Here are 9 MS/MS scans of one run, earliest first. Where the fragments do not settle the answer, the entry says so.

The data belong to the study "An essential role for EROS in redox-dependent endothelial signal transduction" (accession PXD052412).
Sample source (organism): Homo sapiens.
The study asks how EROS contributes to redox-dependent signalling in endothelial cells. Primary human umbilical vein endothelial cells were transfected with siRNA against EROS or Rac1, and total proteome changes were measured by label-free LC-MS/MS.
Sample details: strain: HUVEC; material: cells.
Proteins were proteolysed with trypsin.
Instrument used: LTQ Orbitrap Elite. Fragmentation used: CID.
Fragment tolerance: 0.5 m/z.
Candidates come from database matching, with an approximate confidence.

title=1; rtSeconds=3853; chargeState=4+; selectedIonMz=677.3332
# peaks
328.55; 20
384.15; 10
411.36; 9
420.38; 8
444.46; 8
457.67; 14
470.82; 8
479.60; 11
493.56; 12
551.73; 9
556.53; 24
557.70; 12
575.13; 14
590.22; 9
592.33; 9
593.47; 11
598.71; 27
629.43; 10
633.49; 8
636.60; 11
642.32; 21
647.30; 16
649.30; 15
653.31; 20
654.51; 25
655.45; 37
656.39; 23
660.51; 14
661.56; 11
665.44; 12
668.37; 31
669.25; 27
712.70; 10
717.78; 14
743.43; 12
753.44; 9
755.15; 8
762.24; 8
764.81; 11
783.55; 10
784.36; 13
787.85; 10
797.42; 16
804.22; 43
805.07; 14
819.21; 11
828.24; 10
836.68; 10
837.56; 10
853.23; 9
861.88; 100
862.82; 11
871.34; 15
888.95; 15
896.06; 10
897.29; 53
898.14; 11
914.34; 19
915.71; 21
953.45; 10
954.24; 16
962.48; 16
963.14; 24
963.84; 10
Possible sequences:
1. KENALVQMADGNQAQLAMSHLN[+0.9840]GHK - possible, 40%
2. KENALVQMADGN[+0.9840]QAQLAMSHLNGHK - unlikely, 20%
3. none of these - possible, 40%
Fragment annotation under the best match: {"b9++": 493.56, "b12++": 636.60, "y12++": 654.51, "b6": 655.45, "b7": 783.55, "y15++": 804.22, "y16++": 861.88, "y17++": 897.29, "y18++": 962.48}

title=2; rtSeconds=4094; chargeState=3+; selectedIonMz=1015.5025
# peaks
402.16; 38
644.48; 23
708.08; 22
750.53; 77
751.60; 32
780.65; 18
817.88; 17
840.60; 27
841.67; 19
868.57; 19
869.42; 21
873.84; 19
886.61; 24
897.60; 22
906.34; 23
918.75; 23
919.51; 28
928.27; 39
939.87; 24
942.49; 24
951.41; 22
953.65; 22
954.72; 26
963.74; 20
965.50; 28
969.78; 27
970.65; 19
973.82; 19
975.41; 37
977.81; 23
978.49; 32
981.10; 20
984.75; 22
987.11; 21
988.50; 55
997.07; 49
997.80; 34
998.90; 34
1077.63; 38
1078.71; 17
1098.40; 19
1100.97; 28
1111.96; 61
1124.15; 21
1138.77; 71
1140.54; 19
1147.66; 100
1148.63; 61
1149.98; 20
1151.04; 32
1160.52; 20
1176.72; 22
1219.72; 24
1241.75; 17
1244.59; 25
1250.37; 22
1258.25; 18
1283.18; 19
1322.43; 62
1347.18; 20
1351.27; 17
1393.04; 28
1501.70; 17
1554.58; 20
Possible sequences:
1. HGIILNSEIATN[+0.9840]GETSDTLNNVGYQGPTK - likely, 70%
2. HGIILN[+0.9840]SEIATNGETSDTLNNVGYQGPTK - unlikely, 10%
3. none of these - unlikely, 20%
Fragment annotation under the best match: {"y4": 402.16, "y7": 750.53, "y7 M+1": 751.60, "b17-H2O++": 868.57, "b18++": 928.27, "y9": 963.74, "b9": 977.81, "b19++": 984.75, "y19++": 998.90, "y10": 1077.63, "y10 M+1": 1078.71, "b23++": 1176.72, "b24++": 1258.25, "b25++": 1322.43}

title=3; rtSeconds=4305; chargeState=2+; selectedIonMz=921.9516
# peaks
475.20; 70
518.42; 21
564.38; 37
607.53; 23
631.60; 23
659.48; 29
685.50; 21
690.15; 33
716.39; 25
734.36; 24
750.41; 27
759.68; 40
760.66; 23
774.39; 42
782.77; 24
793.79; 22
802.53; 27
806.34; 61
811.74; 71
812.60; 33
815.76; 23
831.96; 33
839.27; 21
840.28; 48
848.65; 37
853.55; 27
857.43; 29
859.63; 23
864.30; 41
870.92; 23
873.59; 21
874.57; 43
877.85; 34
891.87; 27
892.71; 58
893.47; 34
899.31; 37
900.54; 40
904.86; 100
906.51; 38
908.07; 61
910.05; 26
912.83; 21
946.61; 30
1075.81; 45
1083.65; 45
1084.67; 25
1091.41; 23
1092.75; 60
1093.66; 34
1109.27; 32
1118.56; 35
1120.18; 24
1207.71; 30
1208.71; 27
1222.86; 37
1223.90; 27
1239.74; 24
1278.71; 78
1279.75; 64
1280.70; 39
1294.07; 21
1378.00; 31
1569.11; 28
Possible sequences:
1. YGPFVADFADKLN[+0.9840]EQK - unlikely, 15%
2. YGPFVADFADKLNEQK as its M+1 isotope - unlikely, 15%
3. YGPFVADFADKLNEQ[+0.9840]K - unlikely, 5%
4. none of these - likely, 65%
Fragment annotation under the best match: {"b5": 564.38, "a6": 607.53, "y11-H2O++": 631.60, "y12++": 690.15, "b7": 750.41, "y7-H2O": 857.43, "p-H2O++": 912.83, "y8": 946.61, "b10": 1083.65, "b10 M+1": 1084.67, "y9": 1093.66, "y11": 1279.75, "y11 M+1": 1280.70}

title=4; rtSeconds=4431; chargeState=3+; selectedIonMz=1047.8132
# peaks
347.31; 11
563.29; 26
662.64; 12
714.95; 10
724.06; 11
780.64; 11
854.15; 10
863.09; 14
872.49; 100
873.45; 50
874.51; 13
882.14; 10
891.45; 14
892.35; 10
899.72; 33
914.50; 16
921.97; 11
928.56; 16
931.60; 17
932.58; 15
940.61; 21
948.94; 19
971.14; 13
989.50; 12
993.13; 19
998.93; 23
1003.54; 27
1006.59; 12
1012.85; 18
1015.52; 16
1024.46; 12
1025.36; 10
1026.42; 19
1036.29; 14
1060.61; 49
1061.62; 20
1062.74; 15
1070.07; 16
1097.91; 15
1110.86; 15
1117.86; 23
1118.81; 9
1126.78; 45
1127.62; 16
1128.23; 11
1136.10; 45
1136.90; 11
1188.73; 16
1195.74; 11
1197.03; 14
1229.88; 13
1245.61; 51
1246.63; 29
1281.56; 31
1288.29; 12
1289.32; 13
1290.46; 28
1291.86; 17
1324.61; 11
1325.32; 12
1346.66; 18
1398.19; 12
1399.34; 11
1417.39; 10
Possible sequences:
1. SQHVN[+0.9840]GGVMNGLEQSEEVGQGMPLVSEGDR - possible, 50%
2. SQHVNGGVMN[+0.9840]GLEQSEEVGQGMPLVSEGDR - unlikely, 35%
3. none of these - unlikely, 15%
Fragment annotation under the best match: {"y3": 347.31, "y5": 563.29, "y8": 872.49, "y8 M+1": 873.45, "b17++": 899.72, "b18++": 948.94, "y9": 1003.54, "y10": 1060.61, "y10 M+1": 1061.62, "b21++": 1070.07, "b22-H2O++": 1126.78, "y11": 1188.73, "y12": 1245.61, "y12 M+1": 1246.63, "y25++": 1288.29, "b25++": 1290.46, "b13": 1324.61, "b27++": 1398.19}

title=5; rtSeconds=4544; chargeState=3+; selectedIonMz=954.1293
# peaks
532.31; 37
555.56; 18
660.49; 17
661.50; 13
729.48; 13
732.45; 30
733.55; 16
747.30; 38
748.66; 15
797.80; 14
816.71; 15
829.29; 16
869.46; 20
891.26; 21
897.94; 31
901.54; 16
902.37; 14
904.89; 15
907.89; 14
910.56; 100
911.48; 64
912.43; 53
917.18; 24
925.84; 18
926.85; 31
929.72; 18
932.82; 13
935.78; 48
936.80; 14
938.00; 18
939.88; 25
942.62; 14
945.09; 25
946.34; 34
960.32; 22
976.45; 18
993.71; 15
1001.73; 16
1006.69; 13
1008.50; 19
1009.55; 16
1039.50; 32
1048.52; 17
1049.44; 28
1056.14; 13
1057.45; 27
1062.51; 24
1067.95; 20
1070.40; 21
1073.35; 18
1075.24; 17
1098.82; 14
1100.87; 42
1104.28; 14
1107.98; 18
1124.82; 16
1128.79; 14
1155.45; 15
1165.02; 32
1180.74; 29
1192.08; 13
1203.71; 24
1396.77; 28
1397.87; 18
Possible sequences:
1. NLNIINTHAYN[+0.9840]QPEDLVYSQPEMR - possible, 40%
2. NLNIINTHAYNQPEDLVYSQPEMR as its M+1 isotope - unlikely, 15%
3. NLNIINTHAYNQ[+0.9840]PEDLVYSQPEMR - unlikely, 15%
4. NLNIIN[+0.9840]THAYNQPEDLVYSQPEMR - unlikely, 5%
5. none of these - unlikely, 25%
Fragment annotation under the best match: {"y4": 532.31, "y5": 660.49, "y12++": 732.45, "y6": 747.30, "y7": 910.56, "y7 M+1": 911.48, "b16++": 926.85, "y15++": 935.78, "y17++": 1039.50, "b18++": 1057.45, "b19++": 1100.87, "b20++": 1165.02, "y20++": 1203.71}

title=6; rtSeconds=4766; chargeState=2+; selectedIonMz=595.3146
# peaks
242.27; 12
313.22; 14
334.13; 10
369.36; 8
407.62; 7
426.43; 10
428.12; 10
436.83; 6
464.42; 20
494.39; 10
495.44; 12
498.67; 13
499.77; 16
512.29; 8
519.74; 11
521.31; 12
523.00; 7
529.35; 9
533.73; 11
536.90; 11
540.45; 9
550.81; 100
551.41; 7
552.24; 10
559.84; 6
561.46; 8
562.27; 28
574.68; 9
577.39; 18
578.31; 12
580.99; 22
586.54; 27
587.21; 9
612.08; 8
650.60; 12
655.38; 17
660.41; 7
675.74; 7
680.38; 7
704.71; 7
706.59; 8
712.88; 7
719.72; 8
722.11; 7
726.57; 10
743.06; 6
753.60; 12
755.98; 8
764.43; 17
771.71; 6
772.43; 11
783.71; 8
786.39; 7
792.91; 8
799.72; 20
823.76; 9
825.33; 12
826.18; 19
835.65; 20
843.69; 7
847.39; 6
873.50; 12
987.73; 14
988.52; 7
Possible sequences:
1. AQIINDAFNLA - confident, 99%
Theoretical neutral mass: 1188.6139 Da
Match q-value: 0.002
Fragment annotation: {"b3": 313.22, "b4": 426.43, "y4": 464.42, "a5": 512.29, "b5": 540.45, "y10-H2O++ or b10++": 550.81, "p-H2O++": 586.54, "b6": 655.38, "b7": 726.57, "y7": 764.43, "b8": 873.50}

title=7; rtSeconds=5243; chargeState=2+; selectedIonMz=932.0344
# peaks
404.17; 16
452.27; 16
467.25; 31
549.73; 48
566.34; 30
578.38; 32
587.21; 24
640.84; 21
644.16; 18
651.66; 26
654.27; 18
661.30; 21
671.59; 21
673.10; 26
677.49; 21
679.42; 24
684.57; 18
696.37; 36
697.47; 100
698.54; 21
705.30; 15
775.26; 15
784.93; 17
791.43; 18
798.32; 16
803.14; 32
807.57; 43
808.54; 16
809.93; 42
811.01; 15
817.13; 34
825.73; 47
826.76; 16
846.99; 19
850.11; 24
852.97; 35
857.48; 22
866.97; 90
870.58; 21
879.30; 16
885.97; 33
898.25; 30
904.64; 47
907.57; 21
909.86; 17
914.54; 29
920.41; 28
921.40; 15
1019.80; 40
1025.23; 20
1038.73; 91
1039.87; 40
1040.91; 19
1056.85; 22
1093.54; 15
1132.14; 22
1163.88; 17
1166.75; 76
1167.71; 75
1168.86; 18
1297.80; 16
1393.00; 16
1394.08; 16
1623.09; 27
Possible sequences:
1. LKPEDITQIQPQQLVL - probable, 85%
2. none of these - unlikely, 15%
Theoretical neutral mass: 1862.0513 Da
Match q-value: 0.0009
Fragment annotation: {"b5-NH3": 566.34, "b6-NH3 or y6-H2O": 679.42, "b6": 696.37, "y6": 697.47, "y6 M+1": 698.54, "y7-H2O": 807.57, "y7-H2O M+1": 808.54, "b14++": 817.13, "y7": 825.73, "y7 M+1": 826.76, "b8-H2O": 907.57, "b9": 1038.73, "b9 M+1": 1039.87, "b10": 1166.75, "y10": 1167.71, "y10 M+1": 1168.86}

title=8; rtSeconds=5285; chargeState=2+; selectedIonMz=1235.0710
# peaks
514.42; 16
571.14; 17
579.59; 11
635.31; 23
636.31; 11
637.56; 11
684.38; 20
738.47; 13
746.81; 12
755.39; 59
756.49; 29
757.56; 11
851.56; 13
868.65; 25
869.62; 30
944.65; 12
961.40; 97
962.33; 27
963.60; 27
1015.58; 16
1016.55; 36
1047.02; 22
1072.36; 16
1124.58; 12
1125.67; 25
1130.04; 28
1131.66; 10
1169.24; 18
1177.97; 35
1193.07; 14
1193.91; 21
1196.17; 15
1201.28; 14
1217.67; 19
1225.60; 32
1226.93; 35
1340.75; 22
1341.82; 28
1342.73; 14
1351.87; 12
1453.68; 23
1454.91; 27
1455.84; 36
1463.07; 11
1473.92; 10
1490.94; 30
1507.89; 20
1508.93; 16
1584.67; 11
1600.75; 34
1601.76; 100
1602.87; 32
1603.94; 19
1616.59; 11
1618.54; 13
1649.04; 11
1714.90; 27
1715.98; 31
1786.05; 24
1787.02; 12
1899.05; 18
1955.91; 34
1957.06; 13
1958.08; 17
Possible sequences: no confident match

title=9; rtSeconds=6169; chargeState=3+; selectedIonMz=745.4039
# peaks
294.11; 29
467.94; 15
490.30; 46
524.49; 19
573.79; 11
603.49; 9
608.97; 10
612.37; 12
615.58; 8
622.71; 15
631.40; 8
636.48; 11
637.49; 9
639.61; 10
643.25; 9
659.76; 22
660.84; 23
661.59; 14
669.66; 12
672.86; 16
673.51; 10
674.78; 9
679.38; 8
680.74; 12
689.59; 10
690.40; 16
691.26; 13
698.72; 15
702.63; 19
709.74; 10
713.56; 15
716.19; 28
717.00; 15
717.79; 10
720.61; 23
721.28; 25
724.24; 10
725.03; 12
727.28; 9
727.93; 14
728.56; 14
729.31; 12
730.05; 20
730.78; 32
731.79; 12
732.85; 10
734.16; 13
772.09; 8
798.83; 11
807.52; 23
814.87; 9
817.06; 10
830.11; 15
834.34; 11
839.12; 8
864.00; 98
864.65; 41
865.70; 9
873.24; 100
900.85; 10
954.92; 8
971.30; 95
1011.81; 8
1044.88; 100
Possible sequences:
1. HHGPQTLYLPVTLSSIPVFQ - confident, 99%
Theoretical neutral mass: 2233.1895 Da
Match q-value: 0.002
Fragment annotation: {"y2": 294.11, "b8++": 467.94, "y4": 490.30, "b9++": 524.49, "y5": 603.49, "b12++": 672.86, "y6": 690.40, "b13++": 729.31, "b16-H2O++": 864.00, "b16++": 873.24, "b18++": 971.30, "b19++": 1044.88}